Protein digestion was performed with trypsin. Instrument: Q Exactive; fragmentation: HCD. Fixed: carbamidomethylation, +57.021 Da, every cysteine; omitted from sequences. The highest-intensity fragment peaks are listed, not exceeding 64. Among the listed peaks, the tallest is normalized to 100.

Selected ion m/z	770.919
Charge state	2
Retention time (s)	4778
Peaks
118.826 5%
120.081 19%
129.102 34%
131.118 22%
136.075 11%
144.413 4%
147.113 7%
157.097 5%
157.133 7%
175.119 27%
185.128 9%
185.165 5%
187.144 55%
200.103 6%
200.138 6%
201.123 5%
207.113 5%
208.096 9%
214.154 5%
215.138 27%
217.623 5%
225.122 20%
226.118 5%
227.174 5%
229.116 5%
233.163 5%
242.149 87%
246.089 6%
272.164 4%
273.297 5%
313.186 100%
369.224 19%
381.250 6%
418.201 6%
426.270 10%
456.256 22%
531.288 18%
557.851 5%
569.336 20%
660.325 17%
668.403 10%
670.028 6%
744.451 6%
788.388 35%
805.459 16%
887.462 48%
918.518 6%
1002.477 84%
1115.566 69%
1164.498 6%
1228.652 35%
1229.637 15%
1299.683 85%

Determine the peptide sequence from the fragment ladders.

Neutral precursor mass: 1539.823 Da, from m/z 770.919 at charge 2+.

y series from the C-terminal end, starting value H2O + H+ (19.018):
y1 175.119: +156.101 = R
y3 418.201: +243.082 = possibly D + Q, or E + N, or G + W
y4 531.288: +113.087 = L/I
y5 660.325: +129.037 = E
y6 788.388: +128.063 = Q
y7 887.462: +99.074 = V
y8 1002.477: +115.015 = D
y9 1115.566: +113.089 = L/I
y10 1228.652: +113.086 = L/I
y11 1299.683: +71.031 = A
Remaining mass between the last y ion and MH+: 241.15 = possibly L/I + Q

Start at 1.007 (a proton) and follow the b series from the N-terminus:
b2 242.149: +241.142 = possibly L/I + Q
b3 313.186: +71.037 = A
b4 426.270: +113.084 = L/I

These singly charged ions give only part of the sequence: <gap 241.142>ALLDVQEL<gap 243.082>R. L is written for L/I.

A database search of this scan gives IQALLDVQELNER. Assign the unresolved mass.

241.142: IQ, 241.143 by calculation
243.082: NE, 243.086 by calculation
Total: 1539.826 Da calculated, 1539.823 Da from the precursor.

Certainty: confident
Ions assigned:
  313.19 b3
  242.15 b2
  1299.68 y11
  1002.48 y8
  1115.57 y9
  887.46 y7
  788.39 y6
  1228.65 y10
  175.12 y1
  225.12 b2-NH3
  531.29 y4
  660.33 y5
  426.27 b4
  185.13 AL internal
  157.13 AL-CO internal
  200.10 QA internal
  418.20 y3
  229.12 LD internal
  227.17 LL internal
  214.15 a2
  201.12 LD-CO internal